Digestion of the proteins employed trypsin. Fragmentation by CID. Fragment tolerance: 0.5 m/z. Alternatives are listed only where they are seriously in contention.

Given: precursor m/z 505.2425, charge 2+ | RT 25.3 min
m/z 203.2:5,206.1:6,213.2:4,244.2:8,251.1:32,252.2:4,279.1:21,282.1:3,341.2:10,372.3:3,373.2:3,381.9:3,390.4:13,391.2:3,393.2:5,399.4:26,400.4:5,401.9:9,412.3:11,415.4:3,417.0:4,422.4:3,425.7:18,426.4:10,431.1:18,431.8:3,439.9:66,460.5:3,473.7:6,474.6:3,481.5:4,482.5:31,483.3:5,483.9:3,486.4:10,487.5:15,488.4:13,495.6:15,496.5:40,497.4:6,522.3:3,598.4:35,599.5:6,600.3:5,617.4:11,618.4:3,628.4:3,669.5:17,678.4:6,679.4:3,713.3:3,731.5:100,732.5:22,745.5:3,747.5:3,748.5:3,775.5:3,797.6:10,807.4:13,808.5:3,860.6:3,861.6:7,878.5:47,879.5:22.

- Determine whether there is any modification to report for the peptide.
  No, none to report.

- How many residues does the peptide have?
  The peptide has 8 residues.

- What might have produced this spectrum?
  MFNEREAL (prob. 98%)

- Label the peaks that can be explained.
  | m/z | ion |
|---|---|
| 203.2 | y2 |
| 251.1 | a2 |
| 279.1 | b2 |
| 393.2 | b3 |
| 439.9 | y7++ or b7++ |
| 488.4 | y4 |
| 496.5 | p-H2O++ |
| 522.3 | b4 |
| 617.4 | y5 |
| 618.4 | y5 isotope |
| 678.4 | b5 |
| 679.4 | b5 isotope |
| 731.5 | y6 |
| 732.5 | y6 isotope |
| 807.4 | b6 |
| 808.5 | b6 isotope |
| 878.5 | y7 |
| 879.5 | y7 isotope |

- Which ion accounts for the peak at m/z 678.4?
  Ion: b5. m/z: 678.4. Corresponds to the first 5 residues (MFNER), charge 1+.